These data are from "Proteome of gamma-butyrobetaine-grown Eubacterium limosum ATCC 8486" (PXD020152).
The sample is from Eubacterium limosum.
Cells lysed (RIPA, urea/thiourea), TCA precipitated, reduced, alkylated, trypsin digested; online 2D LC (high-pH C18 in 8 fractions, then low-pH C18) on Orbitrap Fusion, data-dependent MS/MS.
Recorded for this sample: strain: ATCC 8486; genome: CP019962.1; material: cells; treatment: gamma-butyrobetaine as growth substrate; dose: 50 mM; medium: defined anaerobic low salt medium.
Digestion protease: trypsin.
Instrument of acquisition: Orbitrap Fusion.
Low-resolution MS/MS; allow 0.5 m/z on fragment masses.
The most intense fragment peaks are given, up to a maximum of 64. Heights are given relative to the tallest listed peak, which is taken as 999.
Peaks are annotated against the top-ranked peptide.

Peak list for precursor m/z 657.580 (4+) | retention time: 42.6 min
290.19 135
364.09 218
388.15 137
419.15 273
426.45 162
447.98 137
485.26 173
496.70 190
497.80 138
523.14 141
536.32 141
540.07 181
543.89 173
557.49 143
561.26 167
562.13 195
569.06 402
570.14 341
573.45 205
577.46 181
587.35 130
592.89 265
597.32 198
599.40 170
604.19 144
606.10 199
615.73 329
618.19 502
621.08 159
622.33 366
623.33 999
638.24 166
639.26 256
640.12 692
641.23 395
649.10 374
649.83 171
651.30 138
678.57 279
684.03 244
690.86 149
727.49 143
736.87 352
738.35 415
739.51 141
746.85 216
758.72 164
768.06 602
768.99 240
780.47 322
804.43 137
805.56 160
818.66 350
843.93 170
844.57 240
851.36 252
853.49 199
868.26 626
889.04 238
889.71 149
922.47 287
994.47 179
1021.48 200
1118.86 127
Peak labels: y5 (623.33); y6 (738.35); y7 (851.36); y7 2+ (426.45); y8 (922.47); y9 (1021.48); y10 2+ (569.06); y14 2+ (768.06); y15 2+ (818.66); y16 2+ (868.26); b3 (290.19); b4 (419.15); b6 (561.26); b7 (618.19); b15 2+ (746.85); b17 2+ (853.49); b18 2+ (889.04); b17-H2O 2+ (844.57); y6 isotope (739.51)
Proposed sequence: SMAEAAGFQVTDLGIDVAIDTFVEK (near certain)
Modifications: none
Residues the ladder does not order: S1-A3, F8-Q9, D12-I15, T21-K25